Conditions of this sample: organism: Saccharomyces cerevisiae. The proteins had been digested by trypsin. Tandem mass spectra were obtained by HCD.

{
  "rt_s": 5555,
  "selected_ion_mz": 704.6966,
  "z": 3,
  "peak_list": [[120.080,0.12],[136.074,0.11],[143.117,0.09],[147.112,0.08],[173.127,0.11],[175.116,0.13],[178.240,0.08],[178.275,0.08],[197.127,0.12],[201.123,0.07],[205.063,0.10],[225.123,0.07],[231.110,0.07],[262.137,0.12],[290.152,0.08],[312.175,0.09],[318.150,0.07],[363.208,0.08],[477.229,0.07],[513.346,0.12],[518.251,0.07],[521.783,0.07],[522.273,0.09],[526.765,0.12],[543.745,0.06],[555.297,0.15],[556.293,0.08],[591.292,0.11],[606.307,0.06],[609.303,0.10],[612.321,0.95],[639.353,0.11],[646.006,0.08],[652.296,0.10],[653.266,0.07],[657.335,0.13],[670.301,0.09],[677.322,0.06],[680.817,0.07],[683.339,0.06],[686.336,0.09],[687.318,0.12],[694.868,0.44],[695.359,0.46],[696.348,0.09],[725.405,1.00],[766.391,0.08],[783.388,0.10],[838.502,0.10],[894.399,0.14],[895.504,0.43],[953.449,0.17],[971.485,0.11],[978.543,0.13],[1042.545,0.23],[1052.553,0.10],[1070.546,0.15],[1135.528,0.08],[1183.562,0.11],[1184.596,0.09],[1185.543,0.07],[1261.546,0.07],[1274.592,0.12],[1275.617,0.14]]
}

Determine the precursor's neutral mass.
From (m/z − 1.00728) × 3 we get 2111.068 Da.

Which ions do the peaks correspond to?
{"175.116": "y_1 +R", "312.175": "y_2 +H", "555.297": "y_5 +SGV", "612.321": "y_6 +G", "725.405": "y_7 +L", "363.208": "y_7++", "838.502": "y_8 +I", "895.504": "y_9 +G", "1042.545": "y_10 +M(+15.99)", "521.783": "y_10++", "670.301": "b_6", "783.388": "b_7 +L", "971.485": "b_9 +ST", "1070.546": "b_10 +V", "1274.592": "b_12 +M(+15.99)G", "978.543": "y_10-CH4SO", "652.296": "b_6-H2O", "653.266": "b_6-NH3", "953.449": "b_9-H2O", "173.127": "SL-CO internal", "201.123": "SL internal", "205.063": "M(+15.99)G internal", "318.150": "M(+15.99)GI internal"}

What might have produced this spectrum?
LPENESLSTVM(+15.99)GILGSGVHR (confident)

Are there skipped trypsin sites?
Count: 0.

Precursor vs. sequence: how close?
The mass error is -0.1 ppm, as the calculated m/z is 704.6966.

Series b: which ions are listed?
b6, b7, b9, b10 and b12.